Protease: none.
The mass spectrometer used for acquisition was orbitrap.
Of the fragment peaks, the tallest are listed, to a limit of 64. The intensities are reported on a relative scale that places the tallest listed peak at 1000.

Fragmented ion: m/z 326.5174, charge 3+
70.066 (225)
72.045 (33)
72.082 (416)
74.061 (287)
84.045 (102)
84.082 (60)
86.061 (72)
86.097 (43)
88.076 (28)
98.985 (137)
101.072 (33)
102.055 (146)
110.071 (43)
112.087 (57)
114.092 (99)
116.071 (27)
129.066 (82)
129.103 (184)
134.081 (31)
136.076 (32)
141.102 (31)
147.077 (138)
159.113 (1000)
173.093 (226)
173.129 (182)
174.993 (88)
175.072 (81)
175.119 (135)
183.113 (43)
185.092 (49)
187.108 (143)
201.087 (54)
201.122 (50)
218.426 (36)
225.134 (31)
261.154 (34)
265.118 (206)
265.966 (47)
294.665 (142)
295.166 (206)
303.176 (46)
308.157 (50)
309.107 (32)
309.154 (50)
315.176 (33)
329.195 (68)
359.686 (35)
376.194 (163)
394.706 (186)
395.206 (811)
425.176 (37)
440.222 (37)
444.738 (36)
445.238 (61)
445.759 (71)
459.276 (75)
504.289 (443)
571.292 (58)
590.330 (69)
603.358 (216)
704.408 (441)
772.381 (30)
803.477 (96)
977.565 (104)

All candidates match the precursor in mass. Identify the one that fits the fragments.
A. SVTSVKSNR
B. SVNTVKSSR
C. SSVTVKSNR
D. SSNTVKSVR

It is C, SSVTVKSNR.

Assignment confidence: near certain
Peak assignments: imm V at 72.082; imm T at 74.061; imm K-NH3 at 84.082; imm R-NH3 at 112.087; a2 at 147.077; b2 at 175.072; y1 at 175.119; y3 at 376.194; y8^2 at 445.759; y4 at 504.289; y5 at 603.358; y6 at 704.408; y7 at 803.477